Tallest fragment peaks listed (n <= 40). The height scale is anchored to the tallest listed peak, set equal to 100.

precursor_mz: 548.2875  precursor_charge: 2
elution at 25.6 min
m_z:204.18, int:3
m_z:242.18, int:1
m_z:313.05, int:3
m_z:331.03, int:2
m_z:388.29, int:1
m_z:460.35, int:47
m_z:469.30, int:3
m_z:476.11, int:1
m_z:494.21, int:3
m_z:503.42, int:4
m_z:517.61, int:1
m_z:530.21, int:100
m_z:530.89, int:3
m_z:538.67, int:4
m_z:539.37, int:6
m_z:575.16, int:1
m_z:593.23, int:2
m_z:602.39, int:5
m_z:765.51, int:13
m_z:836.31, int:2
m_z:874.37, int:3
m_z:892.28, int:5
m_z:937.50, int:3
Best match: ASTAYVN[+0.9840]AIGK (99%)
Modified residues: deamidation on N7 | Formula: C48H78N12O17 | Calculated monoisotopic mass: 1094.5608 Da | Backbone bonds with an ion: 7 of 10 | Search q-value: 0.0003
Fragment matches:
204.18,y2
388.29,y4
503.42,y5
602.39,y6
765.51,y7
836.31,y8
937.50,y9
469.30,y9(2+)
494.21,b5
593.23,b6
892.28,b9
460.35,y9-H2O(2+)
242.18,b3-H2O
313.05,b4-H2O
874.37,b9-H2O
539.37,parent-H2O(2+)

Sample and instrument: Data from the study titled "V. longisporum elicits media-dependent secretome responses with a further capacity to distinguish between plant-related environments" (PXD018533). The specimen is from Verticillium longisporum. The study compares the secreted proteins (exoproteome) of the vascular plant pathogen Verticillium longisporum grown in different media, including non-plant media, pectin-rich simulated xylem medium and xylem sap extracted from Brassica napus. Pre-grown mycelium was shifted into each medium for four days, and supernatant proteins were analysed by gel-based label-free LC-MS/MS. For digestion, trypsin was used. Instrument = LTQ Orbitrap Velos; fragmentation = CID. Expect fragment mass errors of up to 0.5 m/z.